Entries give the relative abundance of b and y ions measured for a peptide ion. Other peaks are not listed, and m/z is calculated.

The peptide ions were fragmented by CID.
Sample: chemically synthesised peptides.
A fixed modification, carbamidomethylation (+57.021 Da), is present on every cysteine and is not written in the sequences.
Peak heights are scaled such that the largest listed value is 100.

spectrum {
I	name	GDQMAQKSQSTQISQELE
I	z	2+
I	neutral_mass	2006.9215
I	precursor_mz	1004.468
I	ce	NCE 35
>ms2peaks
- 1860.876;1 (b17)
- 1835.880;1 (y16)
- 1747.792;1 (b16)
- 1707.822;1 (y15)
- 1618.749;10 (b15)
- 1576.781;7 (y14)
- 1505.744;8 (y13)
- 1490.690;21 (b14)
- 1403.658;95 (b13)
- 1377.686;17 (y12)
- 1290.574;28 (b12)
- 1249.591;22 (y11)
- 1162.559;46 (y10)
- 1162.516;46 (b11)
- 1061.468;23 (b10)
- 1034.500;23 (y9)
- 974.436;80 (b9)
- 947.468;31 (y8)
- 930.941;100 (b17++)
- 918.444;9 (y16++)
- 874.399;67 (b16++)
- 854.415;7 (y15++)
- 846.420;41 (y7)
- 846.377;41 (b8)
- 809.878;7 (b15++)
- 788.894;5 (y14++)
- 759.345;13 (b7)
- 753.376;1 (y13++)
- 745.849;4 (b14++)
- 718.362;19 (y6)
- 702.333;5 (b13++)
- 689.346;1 (y12++)
- 631.250;16 (b6)
- 605.278;33 (y5)
- 518.246;7 (y4)
- 503.192;9 (b5)
- 432.155;3 (b4)
- 390.187;4 (y3)
- 301.114;1 (b3)
}

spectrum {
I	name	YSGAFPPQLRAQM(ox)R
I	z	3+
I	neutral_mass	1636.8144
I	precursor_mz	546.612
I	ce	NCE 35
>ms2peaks
- 1112.599;1 (y9)
- 961.478;1 (b9)
- 918.494;1 (y7)
- 848.394;2 (b8)
- 790.435;1 (y6)
- 737.883;22 (y13++)
- 732.359;1 (b13++)
- 720.335;1 (b7)
- 694.367;100 (y12++)
- 677.351;1 (y5)
- 665.856;8 (y11++)
- 630.338;37 (y10++)
- 623.282;1 (b6)
- 559.293;1 (b10++)
- 556.803;39 (y9++)
- 526.230;15 (b5)
- 521.250;1 (y4)
- 508.277;6 (y8++)
- 395.721;1 (y6++)
- 379.161;9 (b4)
- 339.179;1 (y5++)
- 308.124;2 (b3)
- 261.129;1 (y4++)
- 251.103;9 (b2)
- 175.119;1 (y1)
}

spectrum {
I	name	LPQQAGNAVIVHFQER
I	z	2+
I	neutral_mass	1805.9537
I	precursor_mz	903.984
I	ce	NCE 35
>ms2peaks
- 1632.849;7 (b15)
- 1596.824;5 (y14)
- 1503.807;4 (b14)
- 1468.766;14 (y13)
- 1375.748;12 (b13)
- 1340.707;31 (y12)
- 1269.670;52 (y11)
- 1228.680;25 (b12)
- 1212.648;14 (y10)
- 1098.605;29 (y9)
- 1091.621;27 (b11)
- 1027.568;38 (y8)
- 992.552;22 (b10)
- 928.500;70 (y7)
- 879.468;23 (b9)
- 847.442;87 (y15++)
- 815.416;88 (y6)
- 798.916;30 (y14++)
- 780.400;11 (b8)
- 752.407;3 (b14++)
- 716.347;100 (y5)
- 709.363;9 (b7)
- 688.378;1 (b13++)
- 670.857;1 (y12++)
- 635.339;2 (y11++)
- 595.320;4 (b6)
- 579.289;36 (y4)
- 549.806;2 (y9++)
- 538.298;12 (b5)
- 514.288;1 (y8++)
- 467.261;7 (b4)
- 432.220;11 (y3)
- 339.203;2 (b3)
- 304.162;3 (y2)
}

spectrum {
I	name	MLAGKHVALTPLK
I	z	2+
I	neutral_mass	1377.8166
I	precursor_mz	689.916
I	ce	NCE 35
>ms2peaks
- 1247.783;2 (y12)
- 1232.718;11 (b12)
- 1134.699;21 (y11)
- 1119.634;2 (b11)
- 1063.662;12 (y10)
- 1022.582;70 (b10)
- 1006.641;10 (y9)
- 921.534;34 (b9)
- 878.546;100 (y8)
- 808.450;10 (b8)
- 741.487;30 (y7)
- 737.413;20 (b7)
- 642.419;30 (y6)
- 638.344;3 (b6)
- 624.395;20 (y12++)
- 616.863;30 (b12++)
- 571.381;11 (y5)
- 567.853;42 (y11++)
- 560.321;10 (b11++)
- 532.335;17 (y10++)
- 511.794;3 (b10++)
- 503.824;4 (y9++)
- 501.285;15 (b5)
- 461.271;2 (b9++)
- 458.297;26 (y4)
- 439.777;6 (y8++)
- 373.190;6 (b4)
- 371.247;2 (y7++)
- 369.210;1 (b7++)
- 357.250;45 (y3)
- 316.169;10 (b3)
- 260.197;7 (y2)
- 245.132;6 (b2)
}

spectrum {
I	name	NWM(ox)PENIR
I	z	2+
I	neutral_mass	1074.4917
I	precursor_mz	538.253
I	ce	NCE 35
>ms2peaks
- 961.456;1 (y7)
- 901.387;1 (b7)
- 788.303;1 (b6)
- 775.377;44 (y6)
- 674.260;1 (b5)
- 628.341;100 (y5)
- 545.218;1 (b4)
- 531.289;1 (y4)
- 481.232;16 (y7++)
- 448.165;43 (b3)
- 402.246;2 (y3)
- 388.192;4 (y6++)
- 314.674;1 (y5++)
- 301.130;30 (b2)
- 288.203;2 (y2)
- 266.148;1 (y4++)
- 175.119;1 (y1)
}

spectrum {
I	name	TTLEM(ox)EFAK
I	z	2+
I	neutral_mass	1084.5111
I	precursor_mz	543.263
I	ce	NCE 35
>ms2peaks
- 984.471;3 (y8)
- 939.413;8 (b8)
- 883.423;100 (y7)
- 868.376;4 (b7)
- 770.339;51 (y6)
- 721.307;3 (b6)
- 641.296;23 (y5)
- 592.265;2 (b5)
- 494.261;9 (y4)
- 492.739;14 (y8++)
- 445.229;6 (b4)
- 442.215;69 (y7++)
- 385.673;1 (y6++)
- 365.218;6 (y3)
- 316.187;2 (b3)
- 247.634;1 (y4++)
- 218.150;4 (y2)
- 203.103;19 (b2)
}

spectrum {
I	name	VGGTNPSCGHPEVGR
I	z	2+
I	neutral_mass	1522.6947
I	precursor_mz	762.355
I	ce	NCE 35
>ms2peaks
- 1349.590;7 (b14)
- 1292.569;12 (b13)
- 1209.543;3 (y11)
- 1193.500;12 (b12)
- 1095.500;66 (y10)
- 1064.458;3 (b11)
- 998.447;7 (y9)
- 967.405;51 (b10)
- 911.415;11 (y8)
- 830.346;6 (b9)
- 773.325;3 (b8)
- 751.385;25 (y7)
- 712.820;36 (y14++)
- 694.363;13 (y6)
- 684.310;30 (y13++)
- 655.799;8 (y12++)
- 613.294;3 (b7)
- 605.275;21 (y11++)
- 597.254;3 (b12++)
- 557.304;100 (y5)
- 548.254;13 (y10++)
- 526.262;2 (b6)
- 499.727;9 (y9++)
- 460.251;3 (y4)
- 429.209;10 (b5)
- 331.209;15 (y3)
- 315.166;1 (b4)
- 232.140;2 (y2)
}

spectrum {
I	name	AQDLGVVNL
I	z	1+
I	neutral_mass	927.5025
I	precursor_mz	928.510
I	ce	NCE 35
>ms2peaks
- 857.473;1 (y8)
- 797.415;40 (b8)
- 729.414;13 (y7)
- 683.372;100 (b7)
- 614.387;14 (y6)
- 584.304;67 (b6)
- 501.303;9 (y5)
- 485.235;4 (b5)
- 444.282;2 (y4)
- 428.214;3 (b4)
- 345.213;2 (y3)
- 315.130;3 (b3)
}

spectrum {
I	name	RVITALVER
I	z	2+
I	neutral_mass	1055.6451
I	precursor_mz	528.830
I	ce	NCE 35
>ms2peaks
- 900.551;57 (y8)
- 882.541;100 (b8)
- 801.483;46 (y7)
- 753.498;59 (b7)
- 688.399;24 (y6)
- 654.430;55 (b6)
- 587.351;12 (y5)
- 541.346;18 (b5)
- 516.314;7 (y4)
- 470.309;6 (b4)
- 441.774;1 (b8++)
- 403.230;5 (y3)
- 401.245;1 (y7++)
- 377.253;1 (b7++)
- 369.261;6 (b3)
- 327.719;2 (b6++)
- 304.162;5 (y2)
- 294.179;1 (y5++)
- 271.176;1 (b5++)
- 256.177;3 (b2)
- 175.119;52 (y1)
}

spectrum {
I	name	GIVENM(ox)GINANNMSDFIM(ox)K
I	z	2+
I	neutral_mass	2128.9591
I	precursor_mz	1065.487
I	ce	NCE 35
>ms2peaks
- 1983.861;8 (b18)
- 1860.792;2 (y16)
- 1836.825;11 (b17)
- 1731.750;4 (y15)
- 1723.741;6 (b16)
- 1617.707;10 (y14)
- 1576.673;13 (b15)
- 1470.672;25 (y13)
- 1461.646;5 (b14)
- 1413.650;9 (y12)
- 1374.614;15 (b13)
- 1300.566;100 (y11)
- 1243.574;9 (b12)
- 1186.523;26 (y10)
- 1129.531;14 (b11)
- 1115.486;40 (y9)
- 1036.976;17 (y18++)
- 1015.488;37 (b10)
- 1001.443;83 (y8)
- 980.434;30 (y17++)
- 944.451;8 (b9)
- 930.900;25 (y16++)
- 887.400;20 (y7)
- 866.379;18 (y15++)
- 830.408;20 (b8)
- 809.357;4 (y14++)
- 756.360;27 (y6)
- 717.324;6 (b7)
- 707.329;3 (y12++)
- 669.328;13 (y5)
- 660.302;5 (b6)
- 650.787;1 (y11++)
- 558.247;6 (y9++)
- 554.301;13 (y4)
- 513.267;5 (b5)
- 407.232;5 (y3)
- 399.224;4 (b4)
}

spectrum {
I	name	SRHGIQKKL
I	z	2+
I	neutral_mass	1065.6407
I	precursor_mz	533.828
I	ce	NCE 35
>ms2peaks
- 823.515;5 (y7)
- 807.458;43 (b7)
- 686.456;2 (y6)
- 679.363;16 (b6)
- 629.434;1 (y5)
- 551.305;8 (b5)
- 516.350;9 (y4)
- 468.280;100 (b8++)
- 438.221;2 (b4)
- 412.261;1 (y7++)
- 404.233;11 (b7++)
- 388.292;5 (y3)
- 381.199;3 (b3)
- 340.185;3 (b6++)
- 260.197;11 (y2)
- 258.679;1 (y4++)
- 244.140;3 (b2)
- 219.614;1 (b4++)
}